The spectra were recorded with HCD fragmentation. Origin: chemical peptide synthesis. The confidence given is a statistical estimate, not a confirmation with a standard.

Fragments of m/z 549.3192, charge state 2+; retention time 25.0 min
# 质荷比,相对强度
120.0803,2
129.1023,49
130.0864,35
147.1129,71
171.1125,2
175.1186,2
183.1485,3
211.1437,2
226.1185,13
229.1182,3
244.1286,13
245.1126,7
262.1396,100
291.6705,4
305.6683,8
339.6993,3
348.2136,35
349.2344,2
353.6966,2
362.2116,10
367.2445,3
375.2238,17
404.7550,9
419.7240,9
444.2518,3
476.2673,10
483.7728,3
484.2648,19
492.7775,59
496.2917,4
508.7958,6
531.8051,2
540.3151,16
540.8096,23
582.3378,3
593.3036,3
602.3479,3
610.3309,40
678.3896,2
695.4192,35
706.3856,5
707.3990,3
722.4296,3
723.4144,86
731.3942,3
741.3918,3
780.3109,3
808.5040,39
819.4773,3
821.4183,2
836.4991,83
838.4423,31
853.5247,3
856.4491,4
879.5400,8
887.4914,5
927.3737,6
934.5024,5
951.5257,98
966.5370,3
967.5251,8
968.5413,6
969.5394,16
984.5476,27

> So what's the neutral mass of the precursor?
1096.624 Da [(m/z − 1.00728) × 2].

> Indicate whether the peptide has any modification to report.
None to report.

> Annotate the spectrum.
147.1129 (y1); 262.1396 (y2); 375.2238 (y3); 602.3479 (y5); 731.3942 (y6); 887.4914 (y7); 444.2518 (y7²⁺); 984.5476 (y8); 492.7775 (y8²⁺); 211.1437 (b2); 367.2445 (b3); 496.2917 (b4); 610.3309 (b5); 305.6683 (b5²⁺); 723.4144 (b6); 362.2116 (b6²⁺); 836.4991 (b7); 951.5257 (b8); 476.2673 (b8²⁺); 129.1023 (y1-H2O); 130.0864 (y1-NH3); 244.1286 (y2-H2O); 245.1126 (y2-NH3); 966.5370 (y8-H2O); 967.5251 (y8-NH3); 483.7728 (y8-H2O²⁺); 484.2648 (y8-NH3²⁺); 349.2344 (b3-H2O); 593.3036 (b5-NH3); 706.3856 (b6-NH3); 353.6966 (b6-NH3²⁺); 819.4773 (b7-NH3); 934.5024 (b8-NH3); 183.1485 (a2); 582.3378 (a5); 695.4192 (a6); 808.5040 (a7); 540.3151 (prec-H2O²⁺); 540.8096 (prec-NH3²⁺); 229.1182 (int LD)

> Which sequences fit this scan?
IPRENLLDK
Assignment confidence: 99%

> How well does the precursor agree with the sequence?
The m/z should be 549.3193 in theory, so the error is -0.2 ppm.

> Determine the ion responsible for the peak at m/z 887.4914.
m/z 887.4914 is y7: the last 7 residues (RENLLDK), charge 1+.

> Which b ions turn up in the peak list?
b2, b3, b4, b5, b6, b7 and b8.